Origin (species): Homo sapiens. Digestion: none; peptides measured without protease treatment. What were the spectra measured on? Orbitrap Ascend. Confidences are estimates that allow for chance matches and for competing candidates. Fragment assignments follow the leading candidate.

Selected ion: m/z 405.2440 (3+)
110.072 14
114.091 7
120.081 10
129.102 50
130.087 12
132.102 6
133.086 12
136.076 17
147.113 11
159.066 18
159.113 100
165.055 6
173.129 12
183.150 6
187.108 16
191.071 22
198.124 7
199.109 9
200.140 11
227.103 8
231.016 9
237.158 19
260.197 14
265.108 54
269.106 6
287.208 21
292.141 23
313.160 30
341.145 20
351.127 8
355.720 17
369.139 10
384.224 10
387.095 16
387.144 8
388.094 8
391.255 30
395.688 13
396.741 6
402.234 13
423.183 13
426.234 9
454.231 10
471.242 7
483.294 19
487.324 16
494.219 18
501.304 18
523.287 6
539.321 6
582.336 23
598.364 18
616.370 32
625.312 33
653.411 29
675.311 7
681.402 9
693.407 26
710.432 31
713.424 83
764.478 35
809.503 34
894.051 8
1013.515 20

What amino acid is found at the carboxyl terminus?
K, that is, lysine.

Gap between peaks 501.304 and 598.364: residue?
The gap comes to 97.060. The residue that fits is proline (P), residue mass 97.053.

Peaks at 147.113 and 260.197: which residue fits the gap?
The match is leucine or isoleucine (L/I): gap 113.084, residue mass 113.084.

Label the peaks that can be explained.
ion	m/z
y1-H2O	129.102
y1-NH3	130.087
y1	147.113
a2	159.113
b2	187.108
y2	260.197
a3	287.208
int(PEN)	341.145
b4-H2O	384.224
b4	402.234
int(PENL)	454.231
b5-H2O	483.294
y4	487.324
b5	501.304
b6	598.364
y5	616.370
y6	713.424

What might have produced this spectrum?
  SVKSVPENLLK: 0.99

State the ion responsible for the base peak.
At m/z 159.113: a2, corresponding to the first 2 residues (SV), charge 1+, minus CO.

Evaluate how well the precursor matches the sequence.
Referenced to the computed m/z of 405.2432, the error is +2.0 ppm.

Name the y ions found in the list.
y1, y2, y4, y5 and y6.